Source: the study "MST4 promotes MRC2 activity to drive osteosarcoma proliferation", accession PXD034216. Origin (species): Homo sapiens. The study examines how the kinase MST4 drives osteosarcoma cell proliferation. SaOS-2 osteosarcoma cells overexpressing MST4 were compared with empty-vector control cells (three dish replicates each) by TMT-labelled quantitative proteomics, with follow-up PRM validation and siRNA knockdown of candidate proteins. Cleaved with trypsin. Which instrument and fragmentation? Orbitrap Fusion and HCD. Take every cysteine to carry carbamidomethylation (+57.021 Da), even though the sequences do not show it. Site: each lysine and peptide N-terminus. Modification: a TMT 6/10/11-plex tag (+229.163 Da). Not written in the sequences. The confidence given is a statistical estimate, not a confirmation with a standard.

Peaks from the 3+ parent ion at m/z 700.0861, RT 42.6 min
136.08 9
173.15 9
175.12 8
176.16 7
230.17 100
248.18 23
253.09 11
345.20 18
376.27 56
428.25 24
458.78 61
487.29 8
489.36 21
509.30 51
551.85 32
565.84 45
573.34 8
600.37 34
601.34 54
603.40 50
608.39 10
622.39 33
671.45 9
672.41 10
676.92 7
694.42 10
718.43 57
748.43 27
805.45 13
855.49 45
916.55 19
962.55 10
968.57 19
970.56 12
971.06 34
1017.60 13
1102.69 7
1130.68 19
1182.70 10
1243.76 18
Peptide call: DVKDTILHDNLK (confidence 99%)
Modified residues: only the fixed ones; Backbone bonds with an ion: 9 of 11; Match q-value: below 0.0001; From protein: Guanine nucleotide-binding protein subunit alpha-13 (GNA13, Q14344); Protein positions: 361-372; Taxon: Homo sapiens; Neutral mass: 2097.236 Da; Stretches of unproven order: V2-D4
Matched peaks: intact tag 230.17, b4 2+ 458.78, y4 718.43, y1 376.27, b5 2+ 509.30, y3 603.40, b6 2+ 565.84, y5 855.49, b7 2+ 622.39, b9 2+ 748.43, y5 2+ 428.25, y2 489.36, y6 968.57, b6 1130.68, b4 916.55, b1 345.20, b7 1243.76, b10 2+ 805.45, b5 1017.60, HD internal 253.09, y8 1182.70, parent-NH3 3+ 694.42, a6 1102.69